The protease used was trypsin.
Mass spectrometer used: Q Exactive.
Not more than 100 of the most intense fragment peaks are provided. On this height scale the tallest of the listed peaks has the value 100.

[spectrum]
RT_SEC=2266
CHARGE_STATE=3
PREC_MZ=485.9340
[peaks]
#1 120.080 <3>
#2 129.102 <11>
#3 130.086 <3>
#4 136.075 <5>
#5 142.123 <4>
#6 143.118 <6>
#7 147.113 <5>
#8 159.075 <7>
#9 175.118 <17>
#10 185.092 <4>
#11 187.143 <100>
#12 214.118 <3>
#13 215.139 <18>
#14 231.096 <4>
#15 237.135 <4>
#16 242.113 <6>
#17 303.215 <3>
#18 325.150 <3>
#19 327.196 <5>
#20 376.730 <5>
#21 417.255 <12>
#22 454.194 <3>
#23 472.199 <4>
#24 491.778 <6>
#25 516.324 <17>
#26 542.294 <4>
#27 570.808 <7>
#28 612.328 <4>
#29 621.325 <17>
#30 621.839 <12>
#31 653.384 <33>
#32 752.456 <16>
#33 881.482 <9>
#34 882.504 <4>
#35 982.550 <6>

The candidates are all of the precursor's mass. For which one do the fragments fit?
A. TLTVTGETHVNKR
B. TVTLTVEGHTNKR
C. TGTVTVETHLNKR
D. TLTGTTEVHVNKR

Best fit: D

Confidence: high, 99%
Marked peaks: [(159.08, "int(TG)"), (175.12, "y1"), (187.14, "a2"), (214.12, "int(VN)"), (215.14, "b2"), (231.10, "int(TE)"), (237.14, "int(VH)"), (303.22, "y2"), (327.20, "y5 2+"), (376.73, "y6 2+"), (417.26, "y3"), (491.78, "y8 2+"), (516.32, "y4"), (542.29, "y9 2+"), (570.81, "y10 2+"), (612.33, "y11-H2O 2+"), (621.33, "y11 2+"), (653.38, "y5"), (752.46, "y6"), (881.48, "y7"), (982.55, "y8")]